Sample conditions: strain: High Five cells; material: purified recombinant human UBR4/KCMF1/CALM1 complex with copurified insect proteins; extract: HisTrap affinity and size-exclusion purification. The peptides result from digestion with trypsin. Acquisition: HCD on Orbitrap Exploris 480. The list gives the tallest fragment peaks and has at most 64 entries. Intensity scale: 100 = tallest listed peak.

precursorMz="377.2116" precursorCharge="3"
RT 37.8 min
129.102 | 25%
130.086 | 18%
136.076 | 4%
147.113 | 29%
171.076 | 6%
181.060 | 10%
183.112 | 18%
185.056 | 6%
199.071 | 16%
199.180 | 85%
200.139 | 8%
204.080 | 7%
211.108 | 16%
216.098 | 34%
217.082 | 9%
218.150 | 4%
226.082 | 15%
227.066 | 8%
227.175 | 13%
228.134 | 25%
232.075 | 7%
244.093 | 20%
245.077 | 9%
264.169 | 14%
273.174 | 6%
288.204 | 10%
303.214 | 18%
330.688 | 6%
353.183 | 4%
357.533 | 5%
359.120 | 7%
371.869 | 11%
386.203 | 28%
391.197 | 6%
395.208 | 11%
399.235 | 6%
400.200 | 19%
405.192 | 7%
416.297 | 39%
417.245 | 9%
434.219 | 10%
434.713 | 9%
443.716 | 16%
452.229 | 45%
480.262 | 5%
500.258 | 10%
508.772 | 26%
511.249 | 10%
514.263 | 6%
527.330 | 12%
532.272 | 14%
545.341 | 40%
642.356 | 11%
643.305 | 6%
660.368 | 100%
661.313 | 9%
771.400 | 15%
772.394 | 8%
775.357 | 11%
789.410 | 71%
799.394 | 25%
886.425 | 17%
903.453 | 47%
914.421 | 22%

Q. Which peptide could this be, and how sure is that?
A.
#1 LLNEDEIRK 0.99

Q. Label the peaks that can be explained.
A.
m/z 129.102: y1-18
m/z 130.086: y1-17
m/z 147.113: y1
m/z 199.180: a2
m/z 200.139: y3-17^2
m/z 216.098: internal NE-28
m/z 217.082: internal ED-28
m/z 226.082: internal NE-18
m/z 227.066: internal ED-18
m/z 227.175: b2
m/z 228.134: internal LN
m/z 244.093: internal NE
m/z 245.077: internal ED
m/z 264.169: y4-18^2
m/z 273.174: y4^2
m/z 303.214: y2
m/z 330.688: y5^2
m/z 359.120: internal NED
m/z 386.203: y6-18^2
m/z 395.208: y6^2
m/z 399.235: internal EIR
m/z 416.297: y3
m/z 443.716: y7-17^2
m/z 452.229: y7^2
m/z 500.258: y8-17^2
m/z 508.772: y8^2
m/z 514.263: internal DEIR
m/z 527.330: y4-18
m/z 545.341: y4
m/z 642.356: y5-18
m/z 660.368: y5
m/z 771.400: y6-18
m/z 789.410: y6
m/z 886.425: y7-17
m/z 903.453: y7

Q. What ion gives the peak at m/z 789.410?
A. The signal at m/z 789.410 is annotated y6: the last 6 residues (EDEIRK), charge 1+.

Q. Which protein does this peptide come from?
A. Mediator of RNA polymerase II transcription subunit 15 isoform X1 (LOC113502404, A0A7E5WGE0), residues 93 to 101.

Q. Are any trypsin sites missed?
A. 1; cleavage was missed after R8.